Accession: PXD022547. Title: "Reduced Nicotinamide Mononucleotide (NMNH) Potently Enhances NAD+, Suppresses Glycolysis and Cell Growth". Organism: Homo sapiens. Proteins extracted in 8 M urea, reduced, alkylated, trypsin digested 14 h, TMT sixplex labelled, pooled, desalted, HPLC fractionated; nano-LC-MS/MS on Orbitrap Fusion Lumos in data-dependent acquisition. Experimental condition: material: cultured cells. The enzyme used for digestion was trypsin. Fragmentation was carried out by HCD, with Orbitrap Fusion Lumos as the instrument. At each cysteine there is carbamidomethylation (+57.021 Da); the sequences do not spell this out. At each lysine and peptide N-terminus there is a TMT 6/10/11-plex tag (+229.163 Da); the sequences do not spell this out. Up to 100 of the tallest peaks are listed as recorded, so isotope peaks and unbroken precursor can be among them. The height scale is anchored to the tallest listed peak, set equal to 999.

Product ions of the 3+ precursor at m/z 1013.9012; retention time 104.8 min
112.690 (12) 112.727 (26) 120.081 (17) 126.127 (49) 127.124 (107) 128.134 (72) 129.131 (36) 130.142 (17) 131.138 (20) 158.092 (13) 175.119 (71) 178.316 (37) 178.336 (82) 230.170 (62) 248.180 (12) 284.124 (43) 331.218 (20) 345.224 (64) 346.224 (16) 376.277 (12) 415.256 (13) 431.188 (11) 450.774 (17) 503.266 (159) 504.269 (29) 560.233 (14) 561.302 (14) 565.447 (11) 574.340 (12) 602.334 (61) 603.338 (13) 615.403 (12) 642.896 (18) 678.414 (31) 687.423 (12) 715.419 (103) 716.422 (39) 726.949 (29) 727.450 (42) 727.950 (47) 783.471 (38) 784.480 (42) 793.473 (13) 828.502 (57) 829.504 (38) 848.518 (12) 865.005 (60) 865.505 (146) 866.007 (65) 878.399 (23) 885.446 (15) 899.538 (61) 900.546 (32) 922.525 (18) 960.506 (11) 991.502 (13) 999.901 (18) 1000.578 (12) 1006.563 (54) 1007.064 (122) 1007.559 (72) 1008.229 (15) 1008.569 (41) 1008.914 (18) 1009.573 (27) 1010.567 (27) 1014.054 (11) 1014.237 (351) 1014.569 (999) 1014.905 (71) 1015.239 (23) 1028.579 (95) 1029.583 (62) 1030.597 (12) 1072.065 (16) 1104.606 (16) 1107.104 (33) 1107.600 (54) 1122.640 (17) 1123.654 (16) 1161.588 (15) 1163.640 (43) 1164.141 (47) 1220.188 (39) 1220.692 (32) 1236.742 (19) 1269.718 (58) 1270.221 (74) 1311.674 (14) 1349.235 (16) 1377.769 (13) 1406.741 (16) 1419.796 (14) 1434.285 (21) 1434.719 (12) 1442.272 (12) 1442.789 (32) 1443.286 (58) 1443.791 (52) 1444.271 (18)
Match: TGDVLLAEPADFESLLLSRPVLEGLR
ID confidence: near certain, 99%
Elemental formula: C134[13C]4H228N33[15N]O42; Matched intensity: 39%; Bond coverage: 13 of 25; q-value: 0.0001; Protein match: Probable ATP-dependent RNA helicase DDX20 (DDX20, Q9UHI6); Position in protein: 53-78; Species: Homo sapiens; Measured neutral mass: 3038.682 Da; Residues whose order the peaks leave open: G2-D3, P9-A10, F12-E13, S14-R19, P20-E23, G24-L25
Identified fragments: imm F at 120.081; reporter at 126.127; reporter at 127.124; reporter at 128.134; reporter at 129.131; reporter at 130.142; reporter at 131.138; y1-NH3 at 158.092; y1 at 175.119; whole tag at 230.170; internal PAD at 284.124; b1 at 331.218; y3 at 345.224; y3 13C at 346.224; b3 at 503.266; b3 13C at 504.269; internal PADFE at 560.233; a4 at 574.340; b4 at 602.334; b4 13C at 603.338; a5 at 687.423; b5 at 715.419; b5 13C at 716.422; y13++ at 726.949; y13++ 13C at 727.450; y13++ 13C2 at 727.950; y7 at 783.471; b6 at 828.502; b6 13C at 829.504; y15++ at 865.005; b7 at 899.538; b7 13C at 900.546; y16++ at 922.525; y18++ at 1006.563; y18++ 13C at 1007.064; y18++ 13C2 at 1007.559; prec-NH3+++ at 1008.229; prec-NH3+++ 13C at 1008.569; b8 at 1028.579; b8 13C at 1029.583